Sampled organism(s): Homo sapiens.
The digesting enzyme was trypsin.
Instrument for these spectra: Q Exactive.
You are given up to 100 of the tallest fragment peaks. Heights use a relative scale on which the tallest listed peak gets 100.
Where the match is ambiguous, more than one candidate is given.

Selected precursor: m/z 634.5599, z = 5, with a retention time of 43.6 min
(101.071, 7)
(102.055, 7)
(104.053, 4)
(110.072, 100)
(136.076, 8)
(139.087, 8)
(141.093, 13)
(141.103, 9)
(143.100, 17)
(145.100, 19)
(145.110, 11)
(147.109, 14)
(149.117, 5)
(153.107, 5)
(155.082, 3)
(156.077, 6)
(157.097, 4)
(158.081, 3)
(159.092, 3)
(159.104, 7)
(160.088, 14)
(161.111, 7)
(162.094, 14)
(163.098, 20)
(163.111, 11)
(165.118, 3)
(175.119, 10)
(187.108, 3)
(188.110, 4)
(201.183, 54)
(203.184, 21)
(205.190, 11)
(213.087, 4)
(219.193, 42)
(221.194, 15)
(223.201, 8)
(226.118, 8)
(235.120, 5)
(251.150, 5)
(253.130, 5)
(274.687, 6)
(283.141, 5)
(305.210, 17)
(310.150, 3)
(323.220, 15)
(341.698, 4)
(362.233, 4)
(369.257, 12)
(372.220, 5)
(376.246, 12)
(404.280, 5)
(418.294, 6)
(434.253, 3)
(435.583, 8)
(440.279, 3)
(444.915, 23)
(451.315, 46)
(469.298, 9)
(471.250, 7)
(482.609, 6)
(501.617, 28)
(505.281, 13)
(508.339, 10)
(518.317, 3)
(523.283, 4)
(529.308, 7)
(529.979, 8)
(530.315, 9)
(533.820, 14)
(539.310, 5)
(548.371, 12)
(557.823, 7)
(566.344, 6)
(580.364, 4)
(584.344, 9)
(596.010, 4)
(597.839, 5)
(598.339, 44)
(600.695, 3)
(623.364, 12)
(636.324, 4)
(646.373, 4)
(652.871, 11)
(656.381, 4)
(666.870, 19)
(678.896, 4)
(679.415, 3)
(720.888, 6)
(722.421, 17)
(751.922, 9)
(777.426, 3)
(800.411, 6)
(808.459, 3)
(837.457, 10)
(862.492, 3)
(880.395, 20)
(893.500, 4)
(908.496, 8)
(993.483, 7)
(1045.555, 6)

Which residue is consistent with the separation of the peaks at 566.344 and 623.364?
The separation is 57.020, consistent with glycine (G) at residue mass 57.021.

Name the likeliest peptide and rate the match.
(itraq8)-K(itraq8)AEEEHLGILGPQLHADVGDK(itraq8) (prob. 99%)

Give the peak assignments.
101.071 [immonium Q]; 102.055 [immonium E]; 110.072 [immonium H]; 283.141 [internal GPQ]; 305.210 [whole tag]; 369.257 [b1²⁺]; 444.915 [b6³⁺]; 451.315 [y1]; 469.298 [b3²⁺]; 482.609 [b7³⁺]; 501.617 [b8³⁺]; 523.283 [y7²⁺]; 533.820 [b4²⁺]; 539.310 [b9³⁺]; 566.344 [y2]; 596.010 [b11³⁺]; 598.339 [b5²⁺]; 623.364 [y3]; 666.870 [b6²⁺]; 720.888 [y11²⁺]; 751.922 [b8²⁺]; 777.426 [y12²⁺]; 808.459 [b9²⁺]; 837.457 [y5]; 862.492 [y14²⁺]; 908.496 [y6]; 1045.555 [y7]

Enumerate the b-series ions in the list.
b1, b3, b4, b5, b6, b7, b8, b9 and b11.

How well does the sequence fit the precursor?
Theory gives m/z 634.5614; the error is then -2.4 ppm.

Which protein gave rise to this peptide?
Ceruloplasmin (CP, P00450), residues 799 to 819.